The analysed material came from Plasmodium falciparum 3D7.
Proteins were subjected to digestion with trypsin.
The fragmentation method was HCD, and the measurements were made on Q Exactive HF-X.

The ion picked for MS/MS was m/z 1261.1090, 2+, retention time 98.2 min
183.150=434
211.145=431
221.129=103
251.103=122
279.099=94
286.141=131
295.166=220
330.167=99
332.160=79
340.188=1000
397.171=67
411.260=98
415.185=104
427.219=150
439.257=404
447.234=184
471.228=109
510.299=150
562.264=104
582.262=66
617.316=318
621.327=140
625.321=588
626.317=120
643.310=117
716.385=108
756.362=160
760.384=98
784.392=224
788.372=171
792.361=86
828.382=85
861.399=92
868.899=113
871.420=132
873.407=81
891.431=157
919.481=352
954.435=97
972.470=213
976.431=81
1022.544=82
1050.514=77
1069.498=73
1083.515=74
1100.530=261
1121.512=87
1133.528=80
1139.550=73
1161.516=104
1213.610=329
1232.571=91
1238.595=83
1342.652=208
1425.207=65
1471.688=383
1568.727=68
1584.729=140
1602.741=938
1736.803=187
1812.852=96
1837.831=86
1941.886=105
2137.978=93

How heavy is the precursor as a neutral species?
2520.203 Da, i.e. (m/z − 1.00728) × 2.

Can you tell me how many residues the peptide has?
The peptide is 21 residues long.

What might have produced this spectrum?
KIESYYSTQIEEMPLEVADYL
How sure: 0.99
Alternative assignments: none close

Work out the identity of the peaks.
295.17 -> y2 | 919.48 -> y8 | 1050.51 -> y9 | 621.33 -> b5 | 784.39 -> b6 | 871.42 -> b7 | 972.47 -> b8 | 1100.53 -> b9 | 1213.61 -> b10 | 1342.65 -> b11 | 1471.69 -> b12 | 1602.74 -> b13 | 1812.85 -> b15 | 1941.89 -> b16 | 1083.52 -> b9-NH3 | 1584.73 -> b13-H2O | 286.14 -> internal VAD | 330.17 -> internal IES | 340.19 -> internal PLE | 415.19 -> internal EVAD | 439.26 -> internal PLEV | 471.23 -> internal EMPL | 625.32 -> internal PLEVAD

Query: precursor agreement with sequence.
Theoretical m/z = 1261.1064, thus error = +2.1 ppm.

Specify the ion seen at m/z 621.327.
The identity of the m/z 621.327 peak is b5: the first 5 residues (KIESY), charge 1+.

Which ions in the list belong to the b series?
b5, b6, b7, b8, b9, b10, b11, b12, b13, b15 and b16.

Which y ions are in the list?
y2, y8 and y9.